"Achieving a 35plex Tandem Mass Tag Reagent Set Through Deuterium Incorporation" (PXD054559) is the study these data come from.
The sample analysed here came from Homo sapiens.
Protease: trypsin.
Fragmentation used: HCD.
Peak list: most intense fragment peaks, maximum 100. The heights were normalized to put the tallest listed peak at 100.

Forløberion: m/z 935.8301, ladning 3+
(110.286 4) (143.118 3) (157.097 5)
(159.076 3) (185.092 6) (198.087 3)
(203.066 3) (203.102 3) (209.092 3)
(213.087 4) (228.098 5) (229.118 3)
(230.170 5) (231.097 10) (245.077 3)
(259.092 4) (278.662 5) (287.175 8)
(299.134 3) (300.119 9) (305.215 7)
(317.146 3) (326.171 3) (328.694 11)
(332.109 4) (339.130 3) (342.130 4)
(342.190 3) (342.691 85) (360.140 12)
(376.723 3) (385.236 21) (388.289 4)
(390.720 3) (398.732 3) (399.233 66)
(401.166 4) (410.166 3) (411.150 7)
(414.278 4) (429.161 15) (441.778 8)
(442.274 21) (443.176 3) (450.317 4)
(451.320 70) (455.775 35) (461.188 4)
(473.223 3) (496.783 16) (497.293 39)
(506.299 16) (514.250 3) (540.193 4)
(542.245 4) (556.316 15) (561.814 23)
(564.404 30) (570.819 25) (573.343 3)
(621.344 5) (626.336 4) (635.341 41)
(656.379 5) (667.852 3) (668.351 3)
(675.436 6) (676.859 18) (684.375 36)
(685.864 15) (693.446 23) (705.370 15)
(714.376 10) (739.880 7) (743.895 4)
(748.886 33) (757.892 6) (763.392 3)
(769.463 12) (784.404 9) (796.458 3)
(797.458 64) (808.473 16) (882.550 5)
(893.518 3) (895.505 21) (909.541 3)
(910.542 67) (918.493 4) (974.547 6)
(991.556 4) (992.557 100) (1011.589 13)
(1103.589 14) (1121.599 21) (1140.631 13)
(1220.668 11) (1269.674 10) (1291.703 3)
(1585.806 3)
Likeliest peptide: (tmtpro)-HNQIITEETGSAVEPSDEIK(tmtpro) (0.99)
Modifications: a TMTpro tag on the N-terminus and a TMTpro tag on K20 | Calculated mass: 2804.4689 Da | Precursor error: -0.2 ppm | Cleavages seen: 19 of 19 | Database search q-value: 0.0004 | From protein: DENN domain-containing protein 4C (DENND4C, Q5VZ89) | Organism: Homo sapiens | Measured neutral mass: 2804.468 Da | Residues whose order the peaks leave open: none
Fragment ions: y1+ = 451.320 | y2+ = 564.404 | y3+ = 693.446 | y4+ = 808.473 | y5+ = 895.505 | y6+ = 992.557 | y6++ = 496.783 | y7+ = 1121.599 | y8+ = 1220.668 | y9+ = 1291.703 | b1+ = 442.274 | b2+ = 556.316 | b2++ = 278.662 | b3+ = 684.375 | b3++ = 342.691 | b4+ = 797.458 | b4++ = 399.233 | b5+ = 910.542 | b5++ = 455.775 | b6+ = 1011.589 | b6++ = 506.299 | b7+ = 1140.631 | b7++ = 570.819 | b8+ = 1269.674 | b8++ = 635.341 | b9++ = 685.864 | b10++ = 714.376 | b11++ = 757.892 | b12+ = 1585.806 | y3-H2O+ = 675.436 | y6-H2O+ = 974.547 | y7-H2O+ = 1103.589 | b4-NH3++ = 390.720 | b5-NH3+ = 893.518 | b6-H2O++ = 497.293 | b7-H2O++ = 561.814 | b8-H2O++ = 626.336 | b9-H2O++ = 676.859 | b10-H2O++ = 705.370 | b11-H2O++ = 748.886 | b12-H2O++ = 784.404 | a1+ = 414.278 | a3+ = 656.379 | a4+ = 769.463 | a5+ = 882.550 | PS-CO internal = 157.097 | TG internal = 159.076 | PS internal = 185.092 | SD internal = 203.066 | TE-CO internal = 203.102 | TE-H2O internal = 213.087 | VE internal = 229.118 | TE internal = 231.097 | DE internal = 245.077 | EE internal = 259.092 | PSD internal = 300.119 | TGSA internal = 317.146 | VEP internal = 326.171 | SDE internal = 332.109 | TEE-H2O internal = 342.130 | TEE internal = 360.140 | EPSD internal = 429.161 | TEET internal = 461.188 | ITEE internal = 473.223 | PSDEI internal = 542.245 | cleaved tag = 305.215